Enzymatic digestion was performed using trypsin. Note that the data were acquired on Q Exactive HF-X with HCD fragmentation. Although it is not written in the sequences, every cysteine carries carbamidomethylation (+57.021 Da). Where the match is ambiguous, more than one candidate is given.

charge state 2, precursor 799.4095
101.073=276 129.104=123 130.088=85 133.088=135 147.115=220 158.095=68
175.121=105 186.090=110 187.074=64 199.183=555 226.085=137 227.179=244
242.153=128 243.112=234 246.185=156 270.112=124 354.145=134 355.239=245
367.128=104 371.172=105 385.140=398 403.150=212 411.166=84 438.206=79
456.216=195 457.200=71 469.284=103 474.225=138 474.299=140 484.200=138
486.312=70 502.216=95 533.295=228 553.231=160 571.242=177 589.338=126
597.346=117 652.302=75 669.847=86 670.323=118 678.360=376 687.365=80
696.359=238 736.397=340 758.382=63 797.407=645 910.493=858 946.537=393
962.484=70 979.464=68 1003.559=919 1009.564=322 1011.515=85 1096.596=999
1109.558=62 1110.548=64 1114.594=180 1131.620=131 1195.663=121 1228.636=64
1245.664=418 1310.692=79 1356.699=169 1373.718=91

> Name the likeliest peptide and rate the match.
1. EGTDVSVITYGAMVR (0.99)

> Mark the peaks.
ion	m/z
y1-NH3	158.095
y1	175.121
b2	187.074
b3-H2O	270.112
b4-H2O	385.140
b4	403.150
a5	474.225
b5	502.216
y5	533.295
b6-H2O	571.242
y6	696.359
y7	797.407
y8	910.493
y9	1009.564
y10	1096.596
y11	1195.663
y12	1310.692

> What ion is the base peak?
The ion y10 gives the peak at m/z 1096.596; it corresponds to the last 10 residues (SVITYGAMVR), charge 1+.